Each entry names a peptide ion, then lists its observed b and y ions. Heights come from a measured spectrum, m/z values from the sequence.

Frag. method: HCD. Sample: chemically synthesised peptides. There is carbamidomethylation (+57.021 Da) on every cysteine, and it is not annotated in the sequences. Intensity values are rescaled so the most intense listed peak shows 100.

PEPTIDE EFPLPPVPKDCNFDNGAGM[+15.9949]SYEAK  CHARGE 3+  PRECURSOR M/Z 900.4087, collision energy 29
[147.113,21](y1) [218.150,23](y2)
[277.118,100](b2) [374.171,70](b3)
[487.255,17](b4) [597.288,21](y5)
[801.345,40](y7) [872.382,24](y8)
[929.403,36](y9) [960.399,50](y17++)
[978.451,14](b18++) [1043.446,32](y10)
[1058.459,23](y19++) [1106.985,91](y20++)
[1158.473,12](y11)

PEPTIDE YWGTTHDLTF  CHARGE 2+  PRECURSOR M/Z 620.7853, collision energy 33
[166.086,100](y1) [267.134,22](y2)
[350.150,28](b2) [407.171,4](b3)
[431.180,5](b7++) [632.304,14](y5)
[733.352,5](y6) [861.353,14](b7)
[891.421,41](y8) [974.437,9](b8)
[1077.500,11](y9)

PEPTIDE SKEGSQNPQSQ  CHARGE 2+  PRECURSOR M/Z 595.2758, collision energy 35
[147.076,80](y1) [216.134,38](b2)
[234.108,100](y2) [345.177,18](b3)
[459.220,67](y4) [617.289,21](b6)
[731.332,86](b7) [828.385,13](b8)
[956.443,27](b9)

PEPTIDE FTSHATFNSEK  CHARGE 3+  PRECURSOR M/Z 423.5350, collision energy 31
[147.113,51](y1) [237.111,5](b4++)
[249.123,8](b2) [363.187,25](y3)
[467.225,100](y8++) [477.230,32](y4)
[510.741,40](y9++) [544.251,5](b5)
[561.265,58](y10++) [624.299,34](y5)
[645.299,6](b6) [725.346,51](y6)
[796.384,75](y7)

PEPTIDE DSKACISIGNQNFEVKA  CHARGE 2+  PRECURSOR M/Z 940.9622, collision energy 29
[203.066,3](b2) [218.150,84](y2)
[317.218,43](y3) [331.161,19](b3)
[402.198,66](b4) [446.261,25](y4)
[560.293,9](y10++) [562.229,55](b5)
[593.329,18](y5) [644.801,7](b12++)
[675.313,67](b6) [707.372,18](y6)
[718.335,15](b13++) [762.345,26](b7)
[782.857,6](b14++) [832.391,6](b15++)
[835.431,11](y7) [839.933,28](y15++)
[875.429,34](b8) [883.449,39](y16++)
[896.438,9](b16++) [932.451,55](b9)
[949.474,13](y8) [1006.495,95](y9)
[1046.494,6](b10) [1119.579,35](y10)
[1174.552,7](b11) [1206.611,100](y11)
[1288.595,5](b12) [1319.695,24](y12)
[1479.726,20](y13) [1550.763,7](y14)

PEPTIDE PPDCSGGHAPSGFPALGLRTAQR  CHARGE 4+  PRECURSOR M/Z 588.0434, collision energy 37
[175.119,9](y1) [310.140,2](b3)
[404.656,38](b8++) [440.174,6](b9++)
[475.262,3](y4) [490.944,12](y14+++)
[532.217,3](b11++) [541.825,25](y10++)
[560.309,3](y16+++) [615.359,5](y11++)
[643.870,15](y12++) [659.320,3](b20+++)
[671.245,21](b7) [680.678,4](y20+++)
[687.386,43](y13++) [719.020,2](y21+++)
[735.912,100](y14++) [751.371,5](y22+++)
[771.431,17](y15++) [808.304,8](b8)
[839.960,3](y16++) [879.341,9](b9)
[940.498,2](y19++) [1082.643,3](y10)